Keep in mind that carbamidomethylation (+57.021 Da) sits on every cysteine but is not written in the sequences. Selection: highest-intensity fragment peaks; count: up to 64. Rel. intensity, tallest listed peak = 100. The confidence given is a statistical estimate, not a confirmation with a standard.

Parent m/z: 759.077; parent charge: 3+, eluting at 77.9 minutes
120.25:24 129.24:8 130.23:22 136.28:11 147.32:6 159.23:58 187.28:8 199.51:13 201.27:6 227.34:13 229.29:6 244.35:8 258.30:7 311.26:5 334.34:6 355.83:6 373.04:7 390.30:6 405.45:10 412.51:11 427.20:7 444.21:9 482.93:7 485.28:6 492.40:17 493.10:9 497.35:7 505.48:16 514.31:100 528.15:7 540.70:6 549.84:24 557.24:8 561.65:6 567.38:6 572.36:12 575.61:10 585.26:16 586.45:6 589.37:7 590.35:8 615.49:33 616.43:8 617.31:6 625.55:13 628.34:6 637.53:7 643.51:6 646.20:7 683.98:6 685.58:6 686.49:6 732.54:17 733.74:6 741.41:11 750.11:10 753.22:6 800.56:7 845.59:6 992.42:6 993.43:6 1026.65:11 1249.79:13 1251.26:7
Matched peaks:
147.32: y1 +K
405.45: y3 +K(carb)S
615.49: y5 +PL
686.49: y6 +A
800.56: y7 +N
1026.65: y9 +PE
258.30: b2 +KE
187.28: b3(2+) +D
732.54: b6 +LVF
845.59: b7 +I
1249.79: b10 +FWA
625.55: b10(2+)
129.24: y1-18
130.23: y1-17
567.38: b5-18
120.25: imm(F)
159.23: imm(W)
Top candidate: KEDLVFIFWAPENAPLK(carb)SK
Confidence: 85%
PTMs: carbamylation on K17; Chemical formula: C108H163N25O29; Theoretical neutral mass: 2274.2049 Da; Intensity explained: 34%; Cleavages seen: 10 of 18; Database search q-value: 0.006; Protein match: Cofilin-1 (Cfl1, P18760); Protein positions: 96-114; Protein's organism: Mus musculus

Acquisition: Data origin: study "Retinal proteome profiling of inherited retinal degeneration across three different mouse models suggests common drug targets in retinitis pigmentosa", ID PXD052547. The origin of the sample is Mus musculus. The study profiles the retinal proteome of three inherited retinal degeneration mouse models (rd10, RhoP23H/WT and Rpe65 knockout) against age- and sex-matched wild-type mice to find shared disease pathways and drug targets in retinitis pigmentosa. Cohorts were raised at two institutions and measured in three facilities with data-dependent or data-independent acquisition. The runs here are P23H heterozygous retinas from one data-dependent acquisition cohort. Experimental condition: material: retina; genotype: RhoP23H/WT heterozygous; health: retinitis pigmentosa model (autosomal dominant). Protein digestion was performed with trypsin. Tandem mass spectra were obtained on Orbitrap Fusion Lumos by means of HCD fragmentation. Fragment masses are of low resolution, good to about 0.5 m/z.